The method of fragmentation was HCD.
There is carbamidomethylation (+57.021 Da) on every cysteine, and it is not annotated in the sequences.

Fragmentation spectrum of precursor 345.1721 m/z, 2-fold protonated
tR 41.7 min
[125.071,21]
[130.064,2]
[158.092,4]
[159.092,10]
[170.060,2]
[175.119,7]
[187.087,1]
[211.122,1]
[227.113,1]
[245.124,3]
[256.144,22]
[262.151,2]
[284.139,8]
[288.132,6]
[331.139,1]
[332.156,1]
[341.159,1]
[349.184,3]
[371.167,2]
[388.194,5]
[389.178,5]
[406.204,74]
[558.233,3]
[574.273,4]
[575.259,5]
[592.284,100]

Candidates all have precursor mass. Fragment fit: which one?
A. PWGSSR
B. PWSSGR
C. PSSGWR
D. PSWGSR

The answer is A.

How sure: near certain, 99%
Explained peaks:
  158.092 y1-NH3
  159.092 imm(W)
  175.119 y1
  245.124 y2-NH3
  256.144 a2
  262.151 y2
  284.139 b2
  288.132 y5-NH3++
  331.139 internal WGS
  332.156 y3-NH3
  341.159 b3
  349.184 y3
  388.194 y4-H2O
  389.178 y4-NH3
  406.204 y4
  574.273 y5-H2O
  575.259 y5-NH3
  592.284 y5